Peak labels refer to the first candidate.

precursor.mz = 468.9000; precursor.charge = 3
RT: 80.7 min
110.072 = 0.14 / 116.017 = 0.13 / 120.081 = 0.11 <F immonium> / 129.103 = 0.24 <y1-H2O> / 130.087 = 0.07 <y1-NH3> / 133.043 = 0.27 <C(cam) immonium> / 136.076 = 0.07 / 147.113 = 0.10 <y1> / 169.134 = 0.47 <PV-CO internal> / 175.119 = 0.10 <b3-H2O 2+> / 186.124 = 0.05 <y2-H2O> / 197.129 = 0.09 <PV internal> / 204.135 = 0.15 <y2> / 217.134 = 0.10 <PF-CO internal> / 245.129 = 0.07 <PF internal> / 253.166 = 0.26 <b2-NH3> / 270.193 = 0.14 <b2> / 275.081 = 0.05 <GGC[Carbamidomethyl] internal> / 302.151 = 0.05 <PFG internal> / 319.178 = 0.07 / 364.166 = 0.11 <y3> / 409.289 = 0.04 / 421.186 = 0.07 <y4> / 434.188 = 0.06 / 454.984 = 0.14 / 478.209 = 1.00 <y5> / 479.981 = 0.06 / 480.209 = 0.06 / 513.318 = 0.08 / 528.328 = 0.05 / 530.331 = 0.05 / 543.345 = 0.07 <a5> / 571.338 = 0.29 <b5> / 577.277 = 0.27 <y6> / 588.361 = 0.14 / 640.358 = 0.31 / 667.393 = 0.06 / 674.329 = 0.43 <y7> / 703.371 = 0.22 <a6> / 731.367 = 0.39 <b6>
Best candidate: LRPFGC[Carbamidomethyl]PVGGC[Carbamidomethyl]GK, probability 99%
Molecular formula: C60H97N19O16S2; Theoretical neutral mass: 1403.6802 Da; Precursor mass error: -1.5 ppm; Explained intensity: 78%; Protein match: Zinc finger protein ZXDC (ZXDC, Q2QGD7); Position in protein: 235-247; Organism: Homo sapiens; Measured neutral mass: 1403.678 Da

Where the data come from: The sample comes from Homo sapiens. Experimental condition: strain: HEK293T; material: cells; method: Q Exactive, data-dependent MS/MS. Proteolytic enzyme: trypsin. Fragmentation type: HCD.